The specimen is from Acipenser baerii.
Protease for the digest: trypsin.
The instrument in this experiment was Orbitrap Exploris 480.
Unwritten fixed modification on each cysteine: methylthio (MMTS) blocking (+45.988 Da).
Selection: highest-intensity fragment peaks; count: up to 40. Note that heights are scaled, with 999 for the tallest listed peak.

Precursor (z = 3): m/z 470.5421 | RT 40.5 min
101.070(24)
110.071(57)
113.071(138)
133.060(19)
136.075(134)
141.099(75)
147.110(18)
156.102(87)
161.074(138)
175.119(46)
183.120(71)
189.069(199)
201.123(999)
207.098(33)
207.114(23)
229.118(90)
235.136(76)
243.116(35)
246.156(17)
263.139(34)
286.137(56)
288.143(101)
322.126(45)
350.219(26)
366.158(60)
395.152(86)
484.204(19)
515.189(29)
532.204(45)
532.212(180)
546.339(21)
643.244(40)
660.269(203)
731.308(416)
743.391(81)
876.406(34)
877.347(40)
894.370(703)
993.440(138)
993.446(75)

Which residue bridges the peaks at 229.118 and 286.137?
The gap equals 57.019 and corresponds to glycine (G), which has a residue mass of 57.021.

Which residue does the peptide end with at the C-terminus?
Arginine, written R.

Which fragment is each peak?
[(175.12, "y1"), (246.16, "y2"), (395.15, "y3"), (532.21, "y4"), (660.27, "y5"), (731.31, "y6"), (366.16, "y6++"), (894.37, "y7"), (993.44, "y8"), (229.12, "b2"), (286.14, "b3"), (515.19, "y4-NH3"), (643.24, "y5-NH3"), (322.13, "y5-NH3++"), (877.35, "y7-NH3"), (201.12, "a2"), (161.07, "GM-CO internal"), (189.07, "GM internal"), (263.14, "VY internal"), (101.07, "immonium Q"), (110.07, "immonium H"), (136.08, "immonium Y")]

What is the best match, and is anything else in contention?
#1 DIGMVYAQHCAR 0.99

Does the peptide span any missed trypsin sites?
Zero.

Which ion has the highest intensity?
m/z 201.123 represents a2, namely the first 2 residues (DI), charge 1+, minus CO.